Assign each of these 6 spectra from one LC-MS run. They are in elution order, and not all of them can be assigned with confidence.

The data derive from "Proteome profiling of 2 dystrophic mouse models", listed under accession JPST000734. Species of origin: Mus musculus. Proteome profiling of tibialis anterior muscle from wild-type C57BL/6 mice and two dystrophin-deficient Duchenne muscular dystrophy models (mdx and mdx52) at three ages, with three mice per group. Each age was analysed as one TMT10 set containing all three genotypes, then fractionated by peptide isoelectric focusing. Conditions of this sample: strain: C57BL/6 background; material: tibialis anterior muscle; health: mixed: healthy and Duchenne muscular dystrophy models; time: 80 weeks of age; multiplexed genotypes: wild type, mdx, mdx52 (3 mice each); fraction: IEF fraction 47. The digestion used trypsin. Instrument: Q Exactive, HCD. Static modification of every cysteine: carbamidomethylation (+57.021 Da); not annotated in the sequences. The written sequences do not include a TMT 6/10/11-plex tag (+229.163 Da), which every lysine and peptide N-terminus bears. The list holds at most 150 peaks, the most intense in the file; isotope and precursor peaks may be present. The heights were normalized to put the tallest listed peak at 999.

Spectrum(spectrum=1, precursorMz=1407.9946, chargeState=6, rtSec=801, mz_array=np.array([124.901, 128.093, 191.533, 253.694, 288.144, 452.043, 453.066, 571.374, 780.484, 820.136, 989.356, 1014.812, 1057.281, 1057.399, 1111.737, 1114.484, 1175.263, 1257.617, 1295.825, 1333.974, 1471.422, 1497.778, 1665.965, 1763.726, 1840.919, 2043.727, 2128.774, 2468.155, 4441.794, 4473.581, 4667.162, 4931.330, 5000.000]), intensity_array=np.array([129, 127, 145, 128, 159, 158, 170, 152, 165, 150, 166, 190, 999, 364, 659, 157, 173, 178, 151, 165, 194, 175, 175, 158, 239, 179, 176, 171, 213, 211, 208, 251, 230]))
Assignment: unassigned

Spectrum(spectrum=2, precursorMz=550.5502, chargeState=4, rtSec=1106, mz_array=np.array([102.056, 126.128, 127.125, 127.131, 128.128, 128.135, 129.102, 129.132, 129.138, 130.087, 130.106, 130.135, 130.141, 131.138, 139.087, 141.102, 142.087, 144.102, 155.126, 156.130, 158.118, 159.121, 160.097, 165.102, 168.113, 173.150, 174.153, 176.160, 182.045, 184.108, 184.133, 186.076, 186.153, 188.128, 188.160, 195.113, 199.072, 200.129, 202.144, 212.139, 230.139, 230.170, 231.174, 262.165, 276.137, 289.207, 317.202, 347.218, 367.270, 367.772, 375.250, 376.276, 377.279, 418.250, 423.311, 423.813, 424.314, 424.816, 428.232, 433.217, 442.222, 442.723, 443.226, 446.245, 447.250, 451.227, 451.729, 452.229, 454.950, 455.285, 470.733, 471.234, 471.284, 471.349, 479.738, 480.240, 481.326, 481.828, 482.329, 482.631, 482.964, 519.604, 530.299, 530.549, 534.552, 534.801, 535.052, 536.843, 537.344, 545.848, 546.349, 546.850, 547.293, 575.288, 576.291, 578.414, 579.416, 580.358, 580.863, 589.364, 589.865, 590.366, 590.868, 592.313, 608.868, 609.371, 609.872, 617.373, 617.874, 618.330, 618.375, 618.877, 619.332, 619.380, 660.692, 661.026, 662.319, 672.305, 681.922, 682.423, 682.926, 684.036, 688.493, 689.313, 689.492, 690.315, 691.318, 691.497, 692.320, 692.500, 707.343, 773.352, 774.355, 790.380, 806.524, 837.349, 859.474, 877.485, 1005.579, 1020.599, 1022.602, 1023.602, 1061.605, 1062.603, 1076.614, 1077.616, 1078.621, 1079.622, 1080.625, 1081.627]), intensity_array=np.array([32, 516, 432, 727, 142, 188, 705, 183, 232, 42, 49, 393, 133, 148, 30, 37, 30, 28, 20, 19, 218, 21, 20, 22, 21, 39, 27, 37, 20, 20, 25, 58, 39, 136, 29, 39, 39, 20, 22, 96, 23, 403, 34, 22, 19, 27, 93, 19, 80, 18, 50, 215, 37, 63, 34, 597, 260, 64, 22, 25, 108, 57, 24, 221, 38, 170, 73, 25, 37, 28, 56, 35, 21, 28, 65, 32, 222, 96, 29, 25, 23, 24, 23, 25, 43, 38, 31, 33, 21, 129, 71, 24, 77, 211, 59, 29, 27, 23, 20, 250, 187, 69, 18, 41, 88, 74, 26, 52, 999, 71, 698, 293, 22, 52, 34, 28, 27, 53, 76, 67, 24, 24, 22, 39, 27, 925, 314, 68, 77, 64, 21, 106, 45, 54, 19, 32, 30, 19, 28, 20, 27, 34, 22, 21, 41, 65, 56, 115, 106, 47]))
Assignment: none found

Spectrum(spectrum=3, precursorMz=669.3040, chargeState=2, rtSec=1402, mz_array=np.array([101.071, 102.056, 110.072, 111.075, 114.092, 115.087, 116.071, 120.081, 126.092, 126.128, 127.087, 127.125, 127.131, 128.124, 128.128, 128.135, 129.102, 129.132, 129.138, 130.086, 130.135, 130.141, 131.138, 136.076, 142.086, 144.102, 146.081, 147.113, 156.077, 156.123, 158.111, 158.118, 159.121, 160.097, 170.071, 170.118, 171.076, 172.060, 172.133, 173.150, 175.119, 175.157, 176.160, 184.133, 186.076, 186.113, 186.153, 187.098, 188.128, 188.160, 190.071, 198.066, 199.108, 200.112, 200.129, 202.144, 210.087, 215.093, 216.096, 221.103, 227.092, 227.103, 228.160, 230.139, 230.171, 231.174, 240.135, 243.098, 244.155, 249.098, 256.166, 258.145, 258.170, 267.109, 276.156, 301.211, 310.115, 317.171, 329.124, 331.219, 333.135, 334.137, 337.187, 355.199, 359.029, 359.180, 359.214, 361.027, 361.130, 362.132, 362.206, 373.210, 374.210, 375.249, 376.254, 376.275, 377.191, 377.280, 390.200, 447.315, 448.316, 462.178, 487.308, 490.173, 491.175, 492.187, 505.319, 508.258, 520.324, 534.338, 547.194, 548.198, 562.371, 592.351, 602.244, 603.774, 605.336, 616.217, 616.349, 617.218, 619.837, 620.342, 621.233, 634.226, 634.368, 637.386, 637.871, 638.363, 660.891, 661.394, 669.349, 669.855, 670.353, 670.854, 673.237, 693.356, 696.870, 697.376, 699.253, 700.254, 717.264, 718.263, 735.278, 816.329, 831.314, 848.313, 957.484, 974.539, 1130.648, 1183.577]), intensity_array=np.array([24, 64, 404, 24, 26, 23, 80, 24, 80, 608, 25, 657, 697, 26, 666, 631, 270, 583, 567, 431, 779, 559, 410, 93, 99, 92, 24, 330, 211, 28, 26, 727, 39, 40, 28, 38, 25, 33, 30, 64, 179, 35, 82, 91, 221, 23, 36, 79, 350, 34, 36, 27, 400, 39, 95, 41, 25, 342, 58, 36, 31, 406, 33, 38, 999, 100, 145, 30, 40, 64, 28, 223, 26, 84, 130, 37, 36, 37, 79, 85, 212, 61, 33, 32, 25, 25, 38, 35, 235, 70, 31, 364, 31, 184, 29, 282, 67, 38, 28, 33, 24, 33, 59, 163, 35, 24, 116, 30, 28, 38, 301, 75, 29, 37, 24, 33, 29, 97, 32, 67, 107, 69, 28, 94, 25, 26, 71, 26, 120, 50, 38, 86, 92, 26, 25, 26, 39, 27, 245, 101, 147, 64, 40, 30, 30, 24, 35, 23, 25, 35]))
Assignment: unidentified

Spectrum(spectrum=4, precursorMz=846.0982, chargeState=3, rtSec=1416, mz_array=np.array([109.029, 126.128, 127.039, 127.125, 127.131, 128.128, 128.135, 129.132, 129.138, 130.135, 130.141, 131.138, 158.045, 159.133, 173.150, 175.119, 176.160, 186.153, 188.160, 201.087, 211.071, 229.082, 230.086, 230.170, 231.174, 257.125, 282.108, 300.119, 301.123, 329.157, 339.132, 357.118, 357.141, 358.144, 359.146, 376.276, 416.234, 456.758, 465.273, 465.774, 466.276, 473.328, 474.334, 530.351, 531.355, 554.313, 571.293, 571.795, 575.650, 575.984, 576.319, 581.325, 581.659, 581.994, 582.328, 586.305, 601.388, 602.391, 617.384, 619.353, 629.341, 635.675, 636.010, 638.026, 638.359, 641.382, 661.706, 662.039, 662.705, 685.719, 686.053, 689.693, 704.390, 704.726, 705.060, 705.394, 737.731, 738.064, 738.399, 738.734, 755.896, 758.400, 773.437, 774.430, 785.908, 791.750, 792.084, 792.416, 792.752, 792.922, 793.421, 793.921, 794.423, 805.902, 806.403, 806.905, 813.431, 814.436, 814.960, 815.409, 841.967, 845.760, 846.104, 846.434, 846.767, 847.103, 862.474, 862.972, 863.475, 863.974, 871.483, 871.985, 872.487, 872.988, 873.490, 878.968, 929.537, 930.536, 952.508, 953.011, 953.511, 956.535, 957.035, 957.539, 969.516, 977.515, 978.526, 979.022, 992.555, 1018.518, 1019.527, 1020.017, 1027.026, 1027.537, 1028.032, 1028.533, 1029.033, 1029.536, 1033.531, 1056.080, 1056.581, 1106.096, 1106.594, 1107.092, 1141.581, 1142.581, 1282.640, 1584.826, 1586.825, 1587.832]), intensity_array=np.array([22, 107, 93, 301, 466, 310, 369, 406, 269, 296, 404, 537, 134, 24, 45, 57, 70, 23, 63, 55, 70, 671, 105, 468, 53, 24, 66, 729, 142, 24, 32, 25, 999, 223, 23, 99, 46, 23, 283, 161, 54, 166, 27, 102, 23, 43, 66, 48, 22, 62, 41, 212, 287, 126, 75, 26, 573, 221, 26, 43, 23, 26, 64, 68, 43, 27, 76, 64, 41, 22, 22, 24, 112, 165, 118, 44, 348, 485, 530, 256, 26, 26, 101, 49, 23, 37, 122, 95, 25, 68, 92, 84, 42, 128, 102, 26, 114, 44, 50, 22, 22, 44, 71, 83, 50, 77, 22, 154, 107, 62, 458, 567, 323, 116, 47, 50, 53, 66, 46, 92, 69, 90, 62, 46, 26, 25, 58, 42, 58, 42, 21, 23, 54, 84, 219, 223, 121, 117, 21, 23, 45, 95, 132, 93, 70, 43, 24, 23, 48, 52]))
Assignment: no confident match

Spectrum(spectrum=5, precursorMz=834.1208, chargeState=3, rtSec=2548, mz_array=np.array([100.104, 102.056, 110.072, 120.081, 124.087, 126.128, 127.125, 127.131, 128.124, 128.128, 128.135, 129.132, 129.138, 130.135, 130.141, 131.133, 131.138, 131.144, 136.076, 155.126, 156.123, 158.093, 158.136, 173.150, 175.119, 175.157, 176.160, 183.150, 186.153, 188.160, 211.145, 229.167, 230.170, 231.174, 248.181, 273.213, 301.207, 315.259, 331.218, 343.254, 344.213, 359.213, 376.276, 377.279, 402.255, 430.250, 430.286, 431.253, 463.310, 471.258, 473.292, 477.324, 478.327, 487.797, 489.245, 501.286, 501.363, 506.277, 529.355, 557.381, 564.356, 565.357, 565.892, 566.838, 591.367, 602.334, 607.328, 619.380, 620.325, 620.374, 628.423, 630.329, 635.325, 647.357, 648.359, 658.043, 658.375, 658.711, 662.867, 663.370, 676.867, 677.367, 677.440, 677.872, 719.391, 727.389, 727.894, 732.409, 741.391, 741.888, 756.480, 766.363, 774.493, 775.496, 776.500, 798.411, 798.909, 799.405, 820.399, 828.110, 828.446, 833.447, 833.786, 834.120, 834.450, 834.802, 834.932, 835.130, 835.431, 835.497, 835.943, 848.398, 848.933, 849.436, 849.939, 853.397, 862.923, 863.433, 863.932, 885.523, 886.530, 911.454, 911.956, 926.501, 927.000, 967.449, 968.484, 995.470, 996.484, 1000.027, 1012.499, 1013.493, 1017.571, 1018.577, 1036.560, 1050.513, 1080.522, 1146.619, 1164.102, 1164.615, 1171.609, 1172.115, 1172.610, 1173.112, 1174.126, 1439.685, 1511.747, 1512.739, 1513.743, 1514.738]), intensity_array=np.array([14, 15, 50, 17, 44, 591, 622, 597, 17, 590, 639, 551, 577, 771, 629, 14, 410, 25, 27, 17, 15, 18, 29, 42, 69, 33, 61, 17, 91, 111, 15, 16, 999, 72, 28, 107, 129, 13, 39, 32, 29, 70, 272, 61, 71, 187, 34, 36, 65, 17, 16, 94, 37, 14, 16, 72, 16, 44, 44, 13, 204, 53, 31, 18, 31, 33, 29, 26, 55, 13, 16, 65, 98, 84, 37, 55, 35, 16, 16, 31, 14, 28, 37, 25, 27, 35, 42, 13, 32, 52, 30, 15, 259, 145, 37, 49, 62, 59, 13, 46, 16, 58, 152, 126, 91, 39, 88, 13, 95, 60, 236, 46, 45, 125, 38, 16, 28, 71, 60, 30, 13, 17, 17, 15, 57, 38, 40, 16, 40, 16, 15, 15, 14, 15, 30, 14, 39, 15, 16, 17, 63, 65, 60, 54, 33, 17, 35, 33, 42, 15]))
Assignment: unknown

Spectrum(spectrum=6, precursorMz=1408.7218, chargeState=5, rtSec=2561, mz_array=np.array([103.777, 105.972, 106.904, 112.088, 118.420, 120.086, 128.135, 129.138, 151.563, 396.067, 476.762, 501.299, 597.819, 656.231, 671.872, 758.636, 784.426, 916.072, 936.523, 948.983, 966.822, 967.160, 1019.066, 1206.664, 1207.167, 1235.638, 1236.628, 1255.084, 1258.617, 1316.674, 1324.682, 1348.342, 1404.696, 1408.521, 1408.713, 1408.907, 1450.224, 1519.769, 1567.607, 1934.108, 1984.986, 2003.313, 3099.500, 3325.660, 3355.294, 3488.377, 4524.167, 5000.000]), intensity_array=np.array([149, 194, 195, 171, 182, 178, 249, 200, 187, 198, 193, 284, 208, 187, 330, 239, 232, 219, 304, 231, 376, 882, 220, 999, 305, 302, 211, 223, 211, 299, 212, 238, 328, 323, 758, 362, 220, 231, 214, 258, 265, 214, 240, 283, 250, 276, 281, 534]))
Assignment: no reliable match